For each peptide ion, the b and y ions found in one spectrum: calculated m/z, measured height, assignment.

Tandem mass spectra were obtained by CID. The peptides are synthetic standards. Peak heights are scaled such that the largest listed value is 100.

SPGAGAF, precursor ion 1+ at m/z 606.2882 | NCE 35
(519.256, 12) (y6)
(441.209, 100) (b6)
(422.203, 9) (y5)
(370.172, 20) (b5)
(365.182, 5) (y4)
(313.151, 25) (b4)
(294.145, 1) (y3)
(242.114, 9) (b3)
(237.123, 1) (y2)
(185.092, 1) (b2)

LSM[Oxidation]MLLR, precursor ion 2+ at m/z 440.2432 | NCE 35
(766.395, 51) (y6)
(705.367, 13) (b6)
(679.363, 100) (y5)
(592.283, 12) (b5)
(532.328, 23) (y4)
(479.199, 7) (b4)
(401.287, 24) (y3)
(383.701, 26) (y6++)
(348.159, 6) (b3)
(340.185, 74) (y5++)
(288.203, 24) (y2)
(201.123, 30) (b2)
(175.119, 21) (y1)

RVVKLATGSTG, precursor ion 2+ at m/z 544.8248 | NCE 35
(932.541, 4) (y10)
(912.562, 9) (b9)
(833.473, 7) (y9)
(825.531, 28) (b8)
(768.509, 26) (b7)
(734.404, 18) (y8)
(667.461, 100) (b6)
(606.309, 10) (y7)
(596.424, 67) (b5)
(507.309, 54) (b10++)
(493.225, 73) (y6)
(483.340, 51) (b4)
(466.774, 16) (y10++)
(456.785, 47) (b9++)
(422.188, 34) (y5)
(417.240, 13) (y9++)
(413.269, 10) (b8++)
(384.758, 11) (b7++)
(367.706, 3) (y8++)
(355.245, 66) (b3)
(334.234, 3) (b6++)
(321.140, 3) (y4)
(298.716, 4) (b5++)
(264.119, 6) (y3)
(256.177, 7) (b2)
(177.087, 7) (y2)